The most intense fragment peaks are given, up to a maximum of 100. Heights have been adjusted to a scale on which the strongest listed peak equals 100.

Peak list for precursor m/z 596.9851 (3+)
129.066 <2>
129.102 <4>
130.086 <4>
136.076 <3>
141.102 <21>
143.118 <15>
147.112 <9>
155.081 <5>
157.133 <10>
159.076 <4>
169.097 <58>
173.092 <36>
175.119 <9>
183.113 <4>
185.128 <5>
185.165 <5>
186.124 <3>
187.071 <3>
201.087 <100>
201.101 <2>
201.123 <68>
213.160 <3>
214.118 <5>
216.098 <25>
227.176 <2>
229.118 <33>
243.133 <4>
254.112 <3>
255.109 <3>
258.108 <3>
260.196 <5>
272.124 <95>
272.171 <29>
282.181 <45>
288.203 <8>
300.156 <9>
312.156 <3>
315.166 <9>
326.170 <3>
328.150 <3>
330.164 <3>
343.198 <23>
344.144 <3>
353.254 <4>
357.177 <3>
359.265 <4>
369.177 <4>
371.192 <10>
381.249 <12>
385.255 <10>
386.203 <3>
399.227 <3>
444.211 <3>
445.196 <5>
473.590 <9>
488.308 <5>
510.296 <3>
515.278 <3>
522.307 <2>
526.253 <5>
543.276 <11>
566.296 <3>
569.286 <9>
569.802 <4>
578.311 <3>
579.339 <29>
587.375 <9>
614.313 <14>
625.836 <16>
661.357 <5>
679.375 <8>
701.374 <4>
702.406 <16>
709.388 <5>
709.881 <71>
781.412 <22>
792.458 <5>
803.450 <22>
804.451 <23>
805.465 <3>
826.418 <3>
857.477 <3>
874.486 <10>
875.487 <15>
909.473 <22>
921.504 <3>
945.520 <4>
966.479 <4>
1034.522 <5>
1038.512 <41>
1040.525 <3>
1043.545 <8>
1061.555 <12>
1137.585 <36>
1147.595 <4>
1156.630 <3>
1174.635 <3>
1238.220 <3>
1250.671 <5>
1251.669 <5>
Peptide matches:
* AEAVPAIVEQAMGHLPR: near certain
Formula: C78H129N23O23S; Monoisotopic mass: 1787.9352 Da; Share of listed intensity explained: 60%; Backbone bonds with an ion: 13 of 16; Protein: CoA-binding domain protein (Pden_3824, A1B8P6)
What each peak is:
mz,ion
141.102,internal PA-CO
157.133,internal AI-CO
169.097,internal PA
173.092,a2
175.119,y1
185.128,internal AI
185.165,internal IV-CO
201.087,b2
213.160,internal IV
254.112,b3-H2O
258.108,internal EQ
272.124,b3
272.171,y2
282.181,internal PAI
300.156,internal EAV
343.198,a4
357.177,internal VEQ
371.192,b4
381.249,internal VPAI
385.255,y3
579.339,y5
625.836,y11 2+
661.357,y12 2+
701.374,y13-NH3 2+
709.881,y13 2+
781.412,y7
909.473,y8
1038.512,y9
1061.555,b11-H2O
1137.585,y10
1250.671,y11
1251.669,y11 M+1
Another precursor seems to contribute: DITNVALDAATDVEVLK (3+), giving y1 147.112, b2 229.118, y2 260.196, b3 330.164, y3 359.265, b4 444.211, y4 488.308, b5 543.276, y5 587.375, b6 614.313, y6 702.406, y7 803.450, y8 874.486, y9 945.520

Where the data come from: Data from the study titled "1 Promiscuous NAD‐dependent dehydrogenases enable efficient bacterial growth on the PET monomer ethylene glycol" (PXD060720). The analysed material came from Paracoccus denitrificans SD1. Protease for the digest: trypsin. Instrument: Orbitrap Exploris 480, HCD.